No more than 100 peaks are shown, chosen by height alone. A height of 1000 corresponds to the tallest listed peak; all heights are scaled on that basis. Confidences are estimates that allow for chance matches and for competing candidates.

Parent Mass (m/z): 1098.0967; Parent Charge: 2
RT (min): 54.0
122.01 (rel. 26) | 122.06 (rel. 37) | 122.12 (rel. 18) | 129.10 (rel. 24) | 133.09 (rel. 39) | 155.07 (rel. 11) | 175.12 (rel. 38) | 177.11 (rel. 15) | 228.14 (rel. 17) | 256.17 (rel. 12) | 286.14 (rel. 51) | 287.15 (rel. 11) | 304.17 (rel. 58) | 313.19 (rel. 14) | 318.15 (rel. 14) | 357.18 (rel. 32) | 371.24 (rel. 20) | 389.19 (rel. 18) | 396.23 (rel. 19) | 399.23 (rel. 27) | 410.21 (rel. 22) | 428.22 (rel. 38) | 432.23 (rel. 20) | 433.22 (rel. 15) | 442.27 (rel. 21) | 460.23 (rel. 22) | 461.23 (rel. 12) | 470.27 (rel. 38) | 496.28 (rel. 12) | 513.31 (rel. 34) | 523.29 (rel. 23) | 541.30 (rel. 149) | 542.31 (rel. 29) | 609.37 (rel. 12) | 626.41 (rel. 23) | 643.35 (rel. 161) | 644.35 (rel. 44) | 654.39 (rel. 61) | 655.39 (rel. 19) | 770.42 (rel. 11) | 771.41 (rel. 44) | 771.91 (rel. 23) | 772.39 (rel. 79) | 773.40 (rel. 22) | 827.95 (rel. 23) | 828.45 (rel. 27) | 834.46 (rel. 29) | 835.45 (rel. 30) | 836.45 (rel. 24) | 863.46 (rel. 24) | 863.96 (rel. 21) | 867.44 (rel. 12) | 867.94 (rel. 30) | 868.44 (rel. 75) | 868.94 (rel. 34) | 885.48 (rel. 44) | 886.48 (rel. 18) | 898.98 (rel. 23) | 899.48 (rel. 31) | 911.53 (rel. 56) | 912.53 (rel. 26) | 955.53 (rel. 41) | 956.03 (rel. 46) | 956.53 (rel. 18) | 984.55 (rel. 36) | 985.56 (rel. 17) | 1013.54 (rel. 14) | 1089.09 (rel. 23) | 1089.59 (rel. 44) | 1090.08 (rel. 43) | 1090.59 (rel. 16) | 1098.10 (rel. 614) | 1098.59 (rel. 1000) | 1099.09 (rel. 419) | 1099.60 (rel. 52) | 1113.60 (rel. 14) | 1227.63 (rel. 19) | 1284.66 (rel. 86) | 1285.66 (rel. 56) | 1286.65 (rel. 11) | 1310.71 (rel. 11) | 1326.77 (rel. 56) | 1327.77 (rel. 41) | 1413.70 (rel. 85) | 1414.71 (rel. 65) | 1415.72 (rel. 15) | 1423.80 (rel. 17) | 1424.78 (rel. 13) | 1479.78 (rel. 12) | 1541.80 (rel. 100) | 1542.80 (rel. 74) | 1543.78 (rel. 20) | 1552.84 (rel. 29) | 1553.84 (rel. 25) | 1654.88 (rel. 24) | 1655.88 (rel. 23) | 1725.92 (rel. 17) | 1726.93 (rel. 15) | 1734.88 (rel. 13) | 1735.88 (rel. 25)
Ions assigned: 175.12 [y1] | 304.17 [y2] | 643.35 [y5] | 772.39 [y6] | 885.48 [y7] | 984.55 [y8] | 1113.60 [y9] | 1227.63 [y10] | 1284.66 [y11] | 1413.70 [y12] | 1541.80 [y13] | 771.41 [y13^2] | 1654.88 [y14] | 827.95 [y14^2] | 1725.92 [y15] | 863.46 [y15^2] | 898.98 [y16^2] | 955.53 [y17^2] | 286.14 [b3] | 399.23 [b4] | 470.27 [b5] | 541.30 [b6] | 654.39 [b7] | 911.53 [b9] | 1310.71 [b13] | 1423.80 [b14] | 1552.84 [b15] | 523.29 [b6-H2O] | 442.27 [a5] | 513.31 [a6] | 1089.09 [parent-H2O^2] | 1089.59 [parent-NH3^2] | 1098.10 [parent^2] | 256.17 [int(IAA)] | 287.15 [b3+i] | 542.31 [b6+i] | 644.35 [y5+i] | 655.39 [b7+i] | 771.91 [y13^2+i] | 773.40 [y6+i] | 828.45 [y14^2+i] | 863.96 [y15^2+i] | 886.48 [y7+i] | 899.48 [y16^2+i] | 912.53 [b9+i] | 956.03 [y17^2+i] | 956.53 [y17^2+2i] | 985.56 [y8+i] | 1090.08 [parent-NH3^2+i] | 1090.59 [parent-NH3^2+2i] | 1098.59 [parent^2+i] | 1099.09 [parent^2+2i] | 1099.60 [parent^2+3i] | 1285.66 [y11+i] | 1414.71 [y12+i] | 1415.72 [y12+2i] | 1542.80 [y13+i] | 1553.84 [b15+i] | 1655.88 [y14+i] | 1726.93 [y15+i]
Proposed peptide: GLDIAAIKEGNEVIEPLEER
Reliability: 99%
Modified residues: none | Theoretical neutral mass: 2194.1481 Da | Cleavages seen: 15 of 19 | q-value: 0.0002 | Source protein: DNA-directed RNA polymerase subunit beta' (rpoC, A0AAW9JXY1) | Residues: 830-849 | Taxon: Carnobacterium maltaromaticum | Measured neutral mass: 2194.179 Da | Stretches of unproven order: G1-D3, P16-E18

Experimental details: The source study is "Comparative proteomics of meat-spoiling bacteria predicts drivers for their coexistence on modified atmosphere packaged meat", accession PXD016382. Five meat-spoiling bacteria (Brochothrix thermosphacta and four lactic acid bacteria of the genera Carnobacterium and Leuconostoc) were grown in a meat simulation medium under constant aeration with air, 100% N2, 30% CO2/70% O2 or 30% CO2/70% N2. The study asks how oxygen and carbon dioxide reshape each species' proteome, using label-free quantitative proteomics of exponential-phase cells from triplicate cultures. Sample details: material: bacterial cells; medium: meat simulation medium; time: exponential growth phase. enzyme=trypsin. The mass spectrometer used was Q Exactive HF-X, with HCD as the fragmentation method.